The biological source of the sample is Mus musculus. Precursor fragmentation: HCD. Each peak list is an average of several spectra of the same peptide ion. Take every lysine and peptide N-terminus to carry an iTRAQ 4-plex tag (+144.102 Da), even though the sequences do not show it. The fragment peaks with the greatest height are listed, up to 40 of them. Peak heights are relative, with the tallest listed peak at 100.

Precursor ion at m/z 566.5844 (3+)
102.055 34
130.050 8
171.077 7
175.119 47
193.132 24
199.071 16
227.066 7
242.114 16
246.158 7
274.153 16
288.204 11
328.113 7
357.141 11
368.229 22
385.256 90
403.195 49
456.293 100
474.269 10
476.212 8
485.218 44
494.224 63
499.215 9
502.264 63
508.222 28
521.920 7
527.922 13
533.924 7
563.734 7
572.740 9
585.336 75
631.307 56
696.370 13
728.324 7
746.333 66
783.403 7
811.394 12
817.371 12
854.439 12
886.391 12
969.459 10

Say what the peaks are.
175.119 y1 +R; 288.204 y2 +L; 385.256 y3 +P; 193.132 y3(2+); 456.293 y4 +A; 585.336 y5 +E; 274.153 b1 +E; 403.195 b2 +E; 502.264 b3 +V; 631.307 b4 +E; 746.333 b5 +D; 817.371 b6 +A; 368.229 y3-17; 696.370 y6-18; 783.403 y7-98; 854.439 y8-98; 969.459 y9-98; 728.324 b5-18; 886.391 b7-98; 246.158 a1; 474.269 a3; 533.924 precursor-98(3+); 102.055 imm. E

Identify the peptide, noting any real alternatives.
* EEVEDAS[+79.9663]EEAPLR | 99%

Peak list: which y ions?
y1, y2, y3, y4 and y5.

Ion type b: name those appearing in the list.
b1, b2, b3, b4, b5 and b6.

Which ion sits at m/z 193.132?
The signal at m/z 193.132 is annotated y3(2+): the last 3 residues (PLR), charge 2+.